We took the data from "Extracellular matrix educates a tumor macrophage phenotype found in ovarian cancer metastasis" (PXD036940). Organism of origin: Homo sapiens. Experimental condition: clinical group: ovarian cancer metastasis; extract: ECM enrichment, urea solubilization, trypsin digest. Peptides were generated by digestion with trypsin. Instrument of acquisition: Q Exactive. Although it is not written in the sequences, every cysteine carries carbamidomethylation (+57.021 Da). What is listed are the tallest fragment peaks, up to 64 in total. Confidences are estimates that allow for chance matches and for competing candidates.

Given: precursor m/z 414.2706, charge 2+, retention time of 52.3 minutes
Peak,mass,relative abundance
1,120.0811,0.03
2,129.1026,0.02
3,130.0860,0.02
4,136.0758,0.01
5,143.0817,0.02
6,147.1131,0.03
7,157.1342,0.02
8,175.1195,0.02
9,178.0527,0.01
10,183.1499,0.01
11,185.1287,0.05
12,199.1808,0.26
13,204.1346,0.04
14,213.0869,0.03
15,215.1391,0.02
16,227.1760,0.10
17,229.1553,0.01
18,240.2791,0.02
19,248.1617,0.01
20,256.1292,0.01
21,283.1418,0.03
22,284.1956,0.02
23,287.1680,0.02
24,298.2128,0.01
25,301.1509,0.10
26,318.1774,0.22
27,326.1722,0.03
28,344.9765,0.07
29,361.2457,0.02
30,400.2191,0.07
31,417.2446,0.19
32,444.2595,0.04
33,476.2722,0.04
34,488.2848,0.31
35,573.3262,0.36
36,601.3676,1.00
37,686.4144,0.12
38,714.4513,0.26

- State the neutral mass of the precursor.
  826.527 Da, which is the difference m/z − 1.00728 multiplied by 2.

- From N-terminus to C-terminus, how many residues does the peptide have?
  Residues: 8.

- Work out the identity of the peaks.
  129.1026 y1-H2O
130.0860 y1-NH3
147.1131 y1
157.1342 internal-LA-CO
185.1287 internal-LA
199.1808 a2
204.1346 y2
227.1760 b2
284.1956 internal-LAV
298.2128 internal-LLA
301.1509 y3-NH3
318.1774 y3
400.2191 y4-NH3
417.2446 y4
488.2848 y5
601.3676 y6
714.4513 y7

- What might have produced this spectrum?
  {"ILLAVNGK": "firm, 99%"}

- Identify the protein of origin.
  Membrane-associated progesterone receptor component 2 (PGRMC2, O15173), residues 119 to 126.